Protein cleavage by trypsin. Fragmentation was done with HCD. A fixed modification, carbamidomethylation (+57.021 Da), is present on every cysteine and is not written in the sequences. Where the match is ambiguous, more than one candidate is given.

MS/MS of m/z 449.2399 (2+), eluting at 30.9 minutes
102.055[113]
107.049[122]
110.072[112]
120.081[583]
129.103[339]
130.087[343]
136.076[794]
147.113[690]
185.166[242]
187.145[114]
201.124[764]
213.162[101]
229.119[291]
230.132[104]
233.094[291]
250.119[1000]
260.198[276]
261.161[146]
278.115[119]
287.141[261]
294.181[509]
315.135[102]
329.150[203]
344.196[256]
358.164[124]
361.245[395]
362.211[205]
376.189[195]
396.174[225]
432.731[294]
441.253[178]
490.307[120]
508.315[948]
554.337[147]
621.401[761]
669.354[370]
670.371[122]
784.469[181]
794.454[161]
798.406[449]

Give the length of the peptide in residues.
It contains 7 residues.

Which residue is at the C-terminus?
Lysine (K)

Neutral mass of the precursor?
Computed: 896.465 Da. Method: (m/z − 1.00728) × 2.

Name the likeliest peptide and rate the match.
  VEDLFFK: confident, 99%

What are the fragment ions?
201.12 a2 | 147.11 y1 | 120.08 imm(F) | 294.18 y2 | 798.41 y6 | 130.09 y1-NH3 | 129.10 y1-H2O | 229.12 b2 | 376.19 internal-DLF | 441.25 y3 | 554.34 y4 | 358.16 internal-EDL | 102.06 imm(E)